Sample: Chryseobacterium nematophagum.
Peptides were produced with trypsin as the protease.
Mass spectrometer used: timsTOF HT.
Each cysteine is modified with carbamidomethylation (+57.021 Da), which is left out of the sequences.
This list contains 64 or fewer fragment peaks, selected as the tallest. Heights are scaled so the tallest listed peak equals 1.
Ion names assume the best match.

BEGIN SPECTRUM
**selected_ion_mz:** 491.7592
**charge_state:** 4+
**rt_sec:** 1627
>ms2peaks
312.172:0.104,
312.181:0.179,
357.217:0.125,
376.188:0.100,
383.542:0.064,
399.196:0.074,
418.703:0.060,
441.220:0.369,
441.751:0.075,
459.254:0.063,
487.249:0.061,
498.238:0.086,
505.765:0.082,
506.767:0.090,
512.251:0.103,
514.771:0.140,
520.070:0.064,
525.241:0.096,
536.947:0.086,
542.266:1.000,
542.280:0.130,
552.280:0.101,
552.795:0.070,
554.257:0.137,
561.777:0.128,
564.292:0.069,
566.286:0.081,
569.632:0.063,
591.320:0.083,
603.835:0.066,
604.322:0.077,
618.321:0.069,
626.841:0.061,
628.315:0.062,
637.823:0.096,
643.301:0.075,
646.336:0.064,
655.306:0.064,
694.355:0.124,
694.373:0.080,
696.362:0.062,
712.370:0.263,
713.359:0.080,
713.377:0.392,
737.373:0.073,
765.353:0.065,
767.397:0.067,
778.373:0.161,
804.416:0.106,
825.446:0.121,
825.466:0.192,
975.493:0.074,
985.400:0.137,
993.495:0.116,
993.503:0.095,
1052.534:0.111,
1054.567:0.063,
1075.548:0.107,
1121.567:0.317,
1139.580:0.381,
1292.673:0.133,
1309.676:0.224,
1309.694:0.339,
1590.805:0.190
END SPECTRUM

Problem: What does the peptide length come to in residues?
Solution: Length: 17 residues.

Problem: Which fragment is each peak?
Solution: {"312.18": "y2 +HR", "441.22": "y3 +E", "542.27": "y4 +T", "712.37": "y6 +GL", "825.47": "y7 +L", "1054.57": "y9 +TQ", "804.42": "y14^2+", "569.63": "y15^3+ +V", "357.22": "b3 +EKV", "399.20": "b7^2+", "1139.58": "b10 +LTQ", "626.84": "b11^2+ +L", "1309.68": "b12 +G", "525.24": "y4-NH3", "694.36": "y6-H2O", "1590.81": "y14-NH3", "643.30": "b6-NH3", "993.50": "b9-H2O", "1121.57": "b10-H2O", "561.78": "b10-NH3^2+", "618.32": "b11-NH3^2+", "1292.67": "b12-NH3", "646.34": "b12-H2O^2+", "487.25": "precursor-H2O^4+"}

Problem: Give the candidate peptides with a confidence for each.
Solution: EKVTSDHLTQLGLTEHR (99%)

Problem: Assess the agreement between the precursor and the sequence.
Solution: The calculated m/z equals 491.7604; accordingly, the error equals -2.3 ppm.

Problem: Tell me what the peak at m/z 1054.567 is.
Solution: mz=1054.567; ion=y9; description=the last 9 residues (TQLGLTEHR), charge 1+

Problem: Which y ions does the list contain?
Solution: y2, y3, y4, y6, y7, y9, y14 and y15.